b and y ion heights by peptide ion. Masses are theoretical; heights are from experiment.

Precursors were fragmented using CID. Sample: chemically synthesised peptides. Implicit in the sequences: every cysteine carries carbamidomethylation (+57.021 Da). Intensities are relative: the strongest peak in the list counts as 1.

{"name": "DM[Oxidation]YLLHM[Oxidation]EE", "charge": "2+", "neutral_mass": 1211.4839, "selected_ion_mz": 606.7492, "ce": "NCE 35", "data": {"263.070": [0.432, "b2"], "277.103": [0.041, "y2"], "281.102": [0.003, "y4(2+)"], "394.186": [0.025, "y6(2+)"], "395.184": [0.027, "b6(2+)"], "424.138": [0.151, "y3"], "426.133": [0.504, "b3"], "468.701": [0.100, "b7(2+)"], "475.718": [0.075, "y7(2+)"], "533.223": [1.000, "b8(2+)"], "539.217": [0.477, "b4"], "549.236": [0.363, "y8(2+)"], "561.197": [0.899, "y4"], "652.301": [0.465, "b5"], "674.281": [0.663, "y5"], "787.365": [0.429, "y6"], "789.360": [0.149, "b6"], "936.395": [0.154, "b7"], "950.429": [0.938, "y7"], "1065.438": [0.277, "b8"]}}

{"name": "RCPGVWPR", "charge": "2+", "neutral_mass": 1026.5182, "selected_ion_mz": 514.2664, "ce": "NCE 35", "data": {"175.119": [0.121, "y1"], "236.110": [0.004, "b4(2+)"], "272.172": [0.417, "y2"], "285.644": [0.002, "b5(2+)"], "317.139": [0.136, "b2"], "356.200": [0.029, "y6(2+)"], "378.684": [0.030, "b6(2+)"], "414.192": [0.023, "b3"], "427.211": [0.030, "b7(2+)"], "436.216": [0.037, "y7(2+)"], "458.251": [0.100, "y3"], "471.213": [0.047, "b4"], "557.319": [0.025, "y4"], "570.282": [0.334, "b5"], "614.341": [0.060, "y5"], "711.394": [0.977, "y6"], "756.361": [1.000, "b6"], "853.414": [0.177, "b7"], "871.424": [0.570, "y7"]}}

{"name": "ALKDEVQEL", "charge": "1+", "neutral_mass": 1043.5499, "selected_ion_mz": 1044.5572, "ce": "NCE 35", "data": {"389.203": [0.005, "y3"], "428.250": [0.124, "b4"], "488.271": [0.012, "y4"], "557.293": [0.186, "b5"], "617.314": [0.015, "y5"], "656.361": [0.642, "b6"], "732.341": [0.026, "y6"], "784.420": [0.465, "b7"], "860.436": [0.307, "y7"], "913.463": [1.000, "b8"], "973.520": [0.023, "y8"]}}

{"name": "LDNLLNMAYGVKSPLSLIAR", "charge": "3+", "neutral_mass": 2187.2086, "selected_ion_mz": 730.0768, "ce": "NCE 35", "data": {"229.118": [0.021, "b2"], "236.666": [0.001, "y4(2+)"], "246.156": [0.003, "y2"], "280.182": [0.002, "y5(2+)"], "343.161": [0.094, "b3"], "359.240": [0.006, "y3"], "385.250": [0.016, "y7(2+)"], "456.245": [0.096, "b4"], "472.324": [0.007, "y4"], "492.814": [0.075, "y9(2+)"], "542.348": [0.019, "y10(2+)"], "559.356": [0.024, "y5"], "569.329": [0.065, "b5"], "570.859": [0.063, "y11(2+)"], "652.390": [0.049, "y12(2+)"], "672.440": [0.010, "y6"], "683.372": [0.015, "b6"], "687.909": [0.124, "y13(2+)"], "710.369": [0.025, "b13(2+)"], "753.429": [0.121, "y14(2+)"], "758.895": [0.003, "b14(2+)"], "769.493": [0.075, "y7"], "810.451": [0.686, "y15(2+)"], "814.413": [0.009, "b7"], "815.437": [0.015, "b15(2+)"], "856.525": [0.063, "y8"], "858.953": [0.022, "b16(2+)"], "866.993": [1.000, "y16(2+)"], "885.450": [0.009, "b8"], "915.495": [0.009, "b17(2+)"], "923.535": [0.166, "y17(2+)"], "972.037": [0.035, "b18(2+)"], "980.556": [0.447, "y18(2+)"], "984.620": [0.008, "y9"], "1007.556": [0.002, "b19(2+)"], "1038.070": [0.119, "y19(2+)"], "1048.513": [0.012, "b9"], "1083.688": [0.001, "y10"], "1105.535": [0.005, "b10"], "1204.603": [0.024, "b11"], "1303.773": [0.001, "y12"], "1332.698": [0.002, "b12"], "1374.810": [0.001, "y13"], "1419.730": [0.004, "b13"], "1516.783": [0.001, "b14"]}}

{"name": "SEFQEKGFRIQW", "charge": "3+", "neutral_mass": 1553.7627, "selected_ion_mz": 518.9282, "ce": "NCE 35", "data": {"205.097": [0.065, "y1"], "217.082": [0.188, "b2"], "301.674": [0.001, "y4(2+)"], "333.156": [0.007, "y2"], "364.150": [0.019, "b3"], "375.177": [0.017, "b6(2+)"], "375.208": [0.017, "y5(2+)"], "403.688": [0.013, "b7(2+)"], "403.719": [0.013, "y6(2+)"], "446.240": [0.004, "y3"], "467.767": [0.021, "y7(2+)"], "477.222": [0.006, "b8(2+)"], "492.209": [0.015, "b4"], "532.288": [0.016, "y8(2+)"], "555.272": [0.020, "b9(2+)"], "596.317": [0.109, "y9(2+)"], "602.341": [0.020, "y4"], "611.814": [0.034, "b10(2+)"], "621.251": [0.016, "b5"], "669.851": [1.000, "y10(2+)"], "675.844": [0.353, "b11(2+)"], "749.346": [0.012, "b6"], "749.409": [0.012, "y5"], "806.368": [0.031, "b7"], "806.431": [0.031, "y6"], "934.526": [0.001, "y7"], "1063.568": [0.001, "y8"]}}